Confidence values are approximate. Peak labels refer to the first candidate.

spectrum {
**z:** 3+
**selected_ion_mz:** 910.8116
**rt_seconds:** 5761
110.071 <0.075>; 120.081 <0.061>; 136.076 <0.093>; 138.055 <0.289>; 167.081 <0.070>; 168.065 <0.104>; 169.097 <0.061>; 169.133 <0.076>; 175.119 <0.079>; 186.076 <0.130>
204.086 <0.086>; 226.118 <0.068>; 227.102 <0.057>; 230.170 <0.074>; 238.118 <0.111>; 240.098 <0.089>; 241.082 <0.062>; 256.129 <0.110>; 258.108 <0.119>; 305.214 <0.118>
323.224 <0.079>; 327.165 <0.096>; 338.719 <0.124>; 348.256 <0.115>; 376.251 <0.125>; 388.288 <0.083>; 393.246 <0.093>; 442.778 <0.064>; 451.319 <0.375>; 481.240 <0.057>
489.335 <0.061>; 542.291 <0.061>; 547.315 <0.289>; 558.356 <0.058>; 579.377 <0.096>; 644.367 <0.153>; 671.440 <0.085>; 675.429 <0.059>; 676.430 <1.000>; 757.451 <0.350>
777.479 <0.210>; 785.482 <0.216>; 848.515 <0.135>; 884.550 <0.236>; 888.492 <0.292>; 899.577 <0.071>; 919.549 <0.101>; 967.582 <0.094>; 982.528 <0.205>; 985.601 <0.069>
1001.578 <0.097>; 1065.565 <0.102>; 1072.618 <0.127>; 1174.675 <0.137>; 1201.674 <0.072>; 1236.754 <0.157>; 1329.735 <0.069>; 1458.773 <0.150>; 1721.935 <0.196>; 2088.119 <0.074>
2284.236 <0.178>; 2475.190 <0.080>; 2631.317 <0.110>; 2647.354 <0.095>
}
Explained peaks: y1 = 451.32, y2 = 579.38, y3 = 676.43, y3 2+ = 338.72, y4 = 777.48, y5 = 848.52, y6 = 919.55, y9 = 1174.68, b1 = 376.25, b2 = 489.34, b6 = 982.53, b3-H3PO4 = 558.36, b4-H3PO4 = 671.44, b5-H3PO4 = 785.48, b6-H3PO4 = 884.55, b7-H3PO4 = 985.60, b7-H2O = 1065.57, b9-H3PO4 = 1201.67, b10-H3PO4 = 1329.74, b11-H3PO4 = 1458.77, a1 = 348.26, int(PQ) = 226.12, int(EP) = 227.10, int(PSA-H2O) = 238.12, int(EQ-H2O) = 240.10, int(PSA) = 256.13, int(EQ) = 258.11, int(TPQ) = 327.17, intact tag = 305.21
ID: [+304.2071]-ALS[+79.9663]LNVTSEQEPSAAATPQK[+304.2071] (confident, 99%)
PTMs: a TMTpro tag on the N-terminus, phosphorylation on S3 and a TMTpro tag on K20 | Molecular formula: C102[13C]14H195N26[15N]4O42P | Calculated monoisotopic mass: 2729.4134 Da | Error: -0.2 ppm | Intensity explained: 52% | Bond coverage: 10 of 19 | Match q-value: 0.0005

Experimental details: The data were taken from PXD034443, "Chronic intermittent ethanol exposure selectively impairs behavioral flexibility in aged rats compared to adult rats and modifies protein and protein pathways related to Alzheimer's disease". organism=Rattus norvegicus. Experimental condition: material: hippocampus; time: aged (70 weeks old at start); extract: phosphopeptide enrichment; tmt mix: ethanol gavage and water gavage rats; fraction: 11. Protein digestion was performed with trypsin. Instrument: Q Exactive HF.